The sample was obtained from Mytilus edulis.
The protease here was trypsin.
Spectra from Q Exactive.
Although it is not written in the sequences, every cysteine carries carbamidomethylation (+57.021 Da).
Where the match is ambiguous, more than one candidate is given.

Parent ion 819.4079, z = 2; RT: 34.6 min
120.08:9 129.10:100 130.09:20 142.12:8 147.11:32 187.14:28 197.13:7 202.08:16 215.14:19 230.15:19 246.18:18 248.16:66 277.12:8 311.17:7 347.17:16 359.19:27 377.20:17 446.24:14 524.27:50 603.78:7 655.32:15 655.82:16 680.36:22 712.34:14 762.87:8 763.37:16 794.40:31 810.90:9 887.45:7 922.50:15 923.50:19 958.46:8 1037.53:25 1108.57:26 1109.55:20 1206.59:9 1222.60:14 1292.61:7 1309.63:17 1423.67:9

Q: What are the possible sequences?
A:
1. LTNSNADKNGVFETK (high)

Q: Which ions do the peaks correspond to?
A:
* 120.08 = immonium F
* 129.10 = y1-H2O
* 130.09 = y1-NH3
* 147.11 = y1
* 187.14 = a2
* 197.13 = b2-H2O
* 202.08 = int(NS)
* 215.14 = b2
* 230.15 = y2-H2O
* 248.16 = y2
* 277.12 = int(FE)
* 311.17 = b3-H2O
* 359.19 = y3-H2O
* 377.20 = y3
* 524.27 = y4
* 655.32 = y12 2+
* 655.82 = y12 2+ M+1
* 680.36 = y6
* 712.34 = y13 2+
* 762.87 = y14 2+
* 794.40 = y7
* 810.90 = precursor-NH3 2+
* 922.50 = y8
* 958.46 = b9
* 1037.53 = y9
* 1108.57 = y10
* 1222.60 = y11
* 1292.61 = y12-NH3
* 1309.63 = y12
* 1423.67 = y13

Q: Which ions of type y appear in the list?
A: y1, y2, y3, y4, y6, y7, y8, y9, y10, y11, y12, y13 and y14.

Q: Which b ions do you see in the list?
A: b2 and b9.